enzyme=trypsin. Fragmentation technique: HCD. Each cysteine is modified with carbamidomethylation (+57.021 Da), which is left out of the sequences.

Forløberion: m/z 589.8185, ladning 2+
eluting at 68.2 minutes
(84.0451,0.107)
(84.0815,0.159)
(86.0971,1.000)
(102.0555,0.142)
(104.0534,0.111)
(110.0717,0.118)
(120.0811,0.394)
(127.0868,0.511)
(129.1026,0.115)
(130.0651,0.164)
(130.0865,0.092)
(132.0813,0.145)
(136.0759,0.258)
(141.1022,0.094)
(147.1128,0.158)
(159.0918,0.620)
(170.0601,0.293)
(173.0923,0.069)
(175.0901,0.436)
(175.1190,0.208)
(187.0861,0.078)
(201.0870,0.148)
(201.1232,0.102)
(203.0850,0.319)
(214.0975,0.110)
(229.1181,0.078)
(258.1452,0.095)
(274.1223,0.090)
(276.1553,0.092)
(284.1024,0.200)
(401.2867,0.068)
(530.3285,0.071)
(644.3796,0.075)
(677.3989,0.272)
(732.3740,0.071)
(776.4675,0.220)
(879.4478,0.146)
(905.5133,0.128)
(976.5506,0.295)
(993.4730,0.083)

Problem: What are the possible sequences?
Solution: AMAEVFELLR, firm, 99%

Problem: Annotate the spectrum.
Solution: {"175.1190": "y(1)", "401.2867": "y(3)", "530.3285": "y(4)", "677.3989": "y(5)", "776.4675": "y(6)", "905.5133": "y(7)", "976.5506": "y(8)", "203.0850": "b(2)", "274.1223": "b(3)", "175.0901": "a(2)", "173.0923": "internal-AE-CO", "201.0870": "internal-AE", "201.1232": "internal-EV-CO", "229.1181": "internal-EV", "84.0451": "imm(E-H2O)", "86.0971": "imm(L/I)", "102.0555": "imm(E)", "104.0534": "imm(M)", "120.0811": "imm(F)"}

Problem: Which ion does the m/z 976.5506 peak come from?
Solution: For m/z 976.5506, the assignment is y(8): the last 8 residues (AEVFELLR), charge 1+.

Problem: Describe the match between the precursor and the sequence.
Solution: With a calculated m/z of 589.8155, the error comes to +5.0 ppm.

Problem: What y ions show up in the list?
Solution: y1, y3, y4, y5, y6, y7 and y8.